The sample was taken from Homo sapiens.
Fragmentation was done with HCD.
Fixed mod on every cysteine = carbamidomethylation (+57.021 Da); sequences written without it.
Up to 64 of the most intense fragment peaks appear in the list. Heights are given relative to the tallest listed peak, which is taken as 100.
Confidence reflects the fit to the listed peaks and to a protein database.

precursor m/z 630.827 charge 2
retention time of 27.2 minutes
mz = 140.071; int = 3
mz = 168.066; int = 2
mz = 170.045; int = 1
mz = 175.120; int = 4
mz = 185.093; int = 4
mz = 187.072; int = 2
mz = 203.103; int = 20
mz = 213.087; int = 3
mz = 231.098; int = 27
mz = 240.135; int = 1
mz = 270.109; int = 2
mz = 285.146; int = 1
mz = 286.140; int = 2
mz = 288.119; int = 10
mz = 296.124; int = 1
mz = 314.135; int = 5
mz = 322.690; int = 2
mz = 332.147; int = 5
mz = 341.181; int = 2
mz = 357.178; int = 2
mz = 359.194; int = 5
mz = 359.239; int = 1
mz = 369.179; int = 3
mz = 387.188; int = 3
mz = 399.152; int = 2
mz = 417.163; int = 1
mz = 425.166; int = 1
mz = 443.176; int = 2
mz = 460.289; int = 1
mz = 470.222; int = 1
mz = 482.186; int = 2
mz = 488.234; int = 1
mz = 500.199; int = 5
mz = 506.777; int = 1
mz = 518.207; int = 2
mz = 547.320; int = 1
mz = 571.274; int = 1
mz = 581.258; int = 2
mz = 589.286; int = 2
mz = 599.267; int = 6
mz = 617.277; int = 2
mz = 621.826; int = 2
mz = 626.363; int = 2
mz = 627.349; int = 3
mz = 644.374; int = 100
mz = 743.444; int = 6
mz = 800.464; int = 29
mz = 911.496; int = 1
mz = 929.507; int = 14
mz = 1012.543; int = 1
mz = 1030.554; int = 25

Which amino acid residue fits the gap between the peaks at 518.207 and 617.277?
The gap comes to 99.070. The residue that fits is valine (V), residue mass 99.068.

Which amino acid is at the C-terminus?
The residue is arginine (R).

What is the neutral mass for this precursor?
A neutral mass of 1259.639 Da follows from (m/z − 1.00728) × 2.

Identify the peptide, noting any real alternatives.
TETEGVPSTAIR 0.99

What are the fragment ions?
644.374 y6
800.464 y8
231.098 b2
1030.554 y10
203.103 a2
929.507 y9
288.119 internal-TEG
599.267 b6-H2O
743.444 y7
500.199 b5-H2O
314.135 b3-H2O
332.147 b3
175.120 y1
185.093 internal-PS
387.188 internal-TEGV
213.087 b2-H2O
627.349 y6-NH3
443.176 b4-H2O
621.826 prec-H2O^2+
518.207 b5
589.286 a6
270.109 internal-TEG-H2O
617.277 b6
322.690 y6^2+
187.072 internal-EG
286.140 internal-EGV
626.363 y6-H2O
357.178 internal-PSTA
341.181 internal-GVPS
547.320 y5
506.777 y10-H2O^2+
1012.543 y10-H2O
460.289 y4
417.163 internal-ETEG
359.239 y3
911.496 y9-H2O

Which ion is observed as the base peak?
At m/z 644.374 the ion is y6, which denotes the last 6 residues (PSTAIR), charge 1+.

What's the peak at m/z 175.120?
The ion observed at m/z 175.120 is y1. It represents the last residue (R), charge 1+.

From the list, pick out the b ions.
b2, b3, b5 and b6.

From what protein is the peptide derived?
Cyclin-dependent kinase 2 (CDK2, P24941), residues 39 to 50.